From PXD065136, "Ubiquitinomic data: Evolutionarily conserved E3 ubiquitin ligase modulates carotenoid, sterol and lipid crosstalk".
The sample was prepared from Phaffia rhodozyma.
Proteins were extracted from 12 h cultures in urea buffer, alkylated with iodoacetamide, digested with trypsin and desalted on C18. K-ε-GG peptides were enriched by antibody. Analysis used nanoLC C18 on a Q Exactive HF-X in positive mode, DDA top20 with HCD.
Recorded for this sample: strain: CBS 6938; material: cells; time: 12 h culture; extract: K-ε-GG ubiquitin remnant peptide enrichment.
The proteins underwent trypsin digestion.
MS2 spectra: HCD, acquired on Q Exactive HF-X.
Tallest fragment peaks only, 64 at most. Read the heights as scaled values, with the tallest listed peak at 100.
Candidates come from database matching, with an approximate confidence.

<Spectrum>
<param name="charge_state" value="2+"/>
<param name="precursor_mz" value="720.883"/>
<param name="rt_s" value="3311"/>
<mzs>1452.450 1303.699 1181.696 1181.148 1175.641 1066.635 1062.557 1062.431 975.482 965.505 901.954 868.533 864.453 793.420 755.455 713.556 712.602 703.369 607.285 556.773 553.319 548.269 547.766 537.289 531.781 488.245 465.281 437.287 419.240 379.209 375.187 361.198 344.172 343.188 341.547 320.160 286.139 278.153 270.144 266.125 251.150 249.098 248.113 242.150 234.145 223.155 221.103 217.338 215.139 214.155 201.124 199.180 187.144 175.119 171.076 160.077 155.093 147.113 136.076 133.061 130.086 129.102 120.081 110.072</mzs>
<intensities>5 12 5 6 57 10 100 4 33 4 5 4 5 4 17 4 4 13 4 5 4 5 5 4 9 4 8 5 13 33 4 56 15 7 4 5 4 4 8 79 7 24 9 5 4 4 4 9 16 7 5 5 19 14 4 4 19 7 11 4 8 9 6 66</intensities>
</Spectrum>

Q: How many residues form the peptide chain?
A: 13 residues long.

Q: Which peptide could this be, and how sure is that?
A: HQLPTASSSIPFR
How sure: 99%

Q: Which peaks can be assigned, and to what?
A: 110.072: imm H, 120.081: imm F, 175.119: y1, 201.124: int(SI), 214.155: int(QL-28), 242.150: int(QL), 248.113: b2-18, 249.098: b2-17, 266.125: b2, 270.144: int(PTA), 361.198: b3-18, 375.187: int(SSSI), 379.209: b3, 419.240: y3, 531.781: y10^2, 793.420: y7, 864.453: y8, 965.505: y9, 1062.557: y10, 1175.641: y11, 1303.699: y12

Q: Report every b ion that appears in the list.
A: b2 and b3.